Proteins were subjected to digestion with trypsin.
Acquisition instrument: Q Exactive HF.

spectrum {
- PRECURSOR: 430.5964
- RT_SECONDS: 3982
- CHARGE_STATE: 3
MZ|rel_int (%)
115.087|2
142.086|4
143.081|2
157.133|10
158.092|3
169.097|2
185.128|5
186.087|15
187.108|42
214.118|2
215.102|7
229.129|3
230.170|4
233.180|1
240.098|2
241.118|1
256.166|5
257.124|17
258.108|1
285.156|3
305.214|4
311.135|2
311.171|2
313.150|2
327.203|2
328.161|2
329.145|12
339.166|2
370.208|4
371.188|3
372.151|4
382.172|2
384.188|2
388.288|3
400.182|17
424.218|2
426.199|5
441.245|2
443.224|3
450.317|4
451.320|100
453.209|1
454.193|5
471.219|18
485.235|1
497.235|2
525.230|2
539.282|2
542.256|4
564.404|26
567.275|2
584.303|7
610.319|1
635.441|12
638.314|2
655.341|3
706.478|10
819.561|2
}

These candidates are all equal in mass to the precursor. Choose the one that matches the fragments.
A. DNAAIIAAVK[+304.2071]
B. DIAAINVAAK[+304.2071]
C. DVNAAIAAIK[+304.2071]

Option C.

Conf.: 0.99
Interpreted peaks:
451.320  y1
187.108  a2
564.404  y2
471.219  b5
400.182  b4
257.124  internal NAA
186.087  internal NA
635.441  y3
329.145  b3
706.478  y4
157.133  internal AI-CO
584.303  b6
215.102  b2
454.193  b5-NH3
256.166  internal AAI
185.128  internal AI
305.214  tag ion
370.208  internal NAAI
158.092  internal NA-CO
655.341  b7
443.224  a5
285.156  internal VNA
311.135  b3-H2O
567.275  b6-NH3
214.118  internal VN
819.561  y5
382.172  b4-H2O
638.314  b7-NH3
327.203  internal AAIA
115.087  internal AA-CO
143.081  internal AA
453.209  b5-H2O